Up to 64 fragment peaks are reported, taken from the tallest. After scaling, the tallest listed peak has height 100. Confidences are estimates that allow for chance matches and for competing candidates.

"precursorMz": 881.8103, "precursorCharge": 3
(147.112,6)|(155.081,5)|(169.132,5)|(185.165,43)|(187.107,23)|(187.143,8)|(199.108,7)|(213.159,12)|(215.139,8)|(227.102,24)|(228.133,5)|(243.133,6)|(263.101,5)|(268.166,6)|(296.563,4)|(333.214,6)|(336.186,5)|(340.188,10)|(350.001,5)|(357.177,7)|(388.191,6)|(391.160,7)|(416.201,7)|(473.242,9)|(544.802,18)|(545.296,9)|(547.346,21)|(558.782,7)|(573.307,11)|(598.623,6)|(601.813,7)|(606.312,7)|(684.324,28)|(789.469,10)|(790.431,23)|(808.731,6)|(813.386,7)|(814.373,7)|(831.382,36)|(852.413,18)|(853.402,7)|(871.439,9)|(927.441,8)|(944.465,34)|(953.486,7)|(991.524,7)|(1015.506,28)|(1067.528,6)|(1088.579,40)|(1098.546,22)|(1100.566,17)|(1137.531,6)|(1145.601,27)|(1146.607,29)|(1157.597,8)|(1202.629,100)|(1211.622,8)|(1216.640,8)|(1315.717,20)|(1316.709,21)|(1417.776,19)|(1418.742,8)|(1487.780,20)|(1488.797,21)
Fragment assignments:
147.112	y1
333.214	y2
547.346	y4
789.469	y6
991.524	y8
1088.579	y9
544.802	y9++
1145.601	y10
573.307	y10++
1202.629	y11
601.813	y11++
1315.717	y12
1487.780	y14
213.159	b2
215.139	y3-NH3++
185.165	a2
228.133	internal LGG
340.188	internal LPE
391.160	internal NEF
1146.607	y10 13C
1316.709	y12 13C
1488.797	y14 13C
Proposed sequence: VLPELTNEFLATLGGPSDLETLK(+58.01)K (confidence 40%)
Precursor neutral mass: 2642.409 Da

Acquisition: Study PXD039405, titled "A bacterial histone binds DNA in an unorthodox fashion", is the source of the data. Sample details: organism: Bdellovibrio bacteriovorus; material: cells; extract: whole cell extract; method: Q Exactive, HCD, 120 min gradient. The protein sample was treated with trypsin for digestion. Fragmentation by HCD.